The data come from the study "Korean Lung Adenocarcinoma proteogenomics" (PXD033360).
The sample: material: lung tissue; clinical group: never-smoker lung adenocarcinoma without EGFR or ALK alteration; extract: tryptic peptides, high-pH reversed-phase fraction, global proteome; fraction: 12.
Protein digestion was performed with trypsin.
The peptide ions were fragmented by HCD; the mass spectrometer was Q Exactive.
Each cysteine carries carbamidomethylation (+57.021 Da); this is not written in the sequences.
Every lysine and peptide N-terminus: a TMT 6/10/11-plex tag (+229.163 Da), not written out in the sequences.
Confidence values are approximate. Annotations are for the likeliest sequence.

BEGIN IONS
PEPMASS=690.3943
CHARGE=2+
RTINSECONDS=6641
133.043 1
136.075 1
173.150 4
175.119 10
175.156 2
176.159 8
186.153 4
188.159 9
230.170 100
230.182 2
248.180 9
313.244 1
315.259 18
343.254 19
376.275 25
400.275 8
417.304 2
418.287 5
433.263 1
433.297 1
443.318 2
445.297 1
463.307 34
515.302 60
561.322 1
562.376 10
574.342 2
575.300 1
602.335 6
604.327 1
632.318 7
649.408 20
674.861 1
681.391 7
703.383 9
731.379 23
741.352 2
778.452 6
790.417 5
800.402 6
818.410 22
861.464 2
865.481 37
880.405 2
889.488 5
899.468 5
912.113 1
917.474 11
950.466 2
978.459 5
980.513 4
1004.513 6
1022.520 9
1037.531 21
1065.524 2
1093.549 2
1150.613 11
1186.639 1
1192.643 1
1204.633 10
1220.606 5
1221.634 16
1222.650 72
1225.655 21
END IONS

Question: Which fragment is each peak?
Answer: 230.170 [whole tag], 315.259 [a1], 343.254 [b1], 376.275 [y1], 400.275 [b2], 445.297 [y2-H2O], 463.307 [y2], 515.302 [b3], 562.376 [y3], 574.342 [a4], 602.335 [b4], 649.408 [y4], 681.391 [precursor-H2O^2+], 703.383 [a5], 731.379 [b5], 778.452 [y5], 790.417 [a6], 800.402 [b6-H2O], 818.410 [b6], 865.481 [y6], 889.488 [a7], 899.468 [b7-H2O], 917.474 [b7], 980.513 [y7], 1004.513 [b8], 1037.531 [y8]

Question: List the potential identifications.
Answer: {"LGDSESVSK": 0.99}

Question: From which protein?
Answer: Ras GTPase-activating-like protein IQGAP2 (IQGAP2, Q13576), residues 506 to 514.

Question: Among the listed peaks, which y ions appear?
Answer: y1, y2, y3, y4, y5, y6, y7 and y8.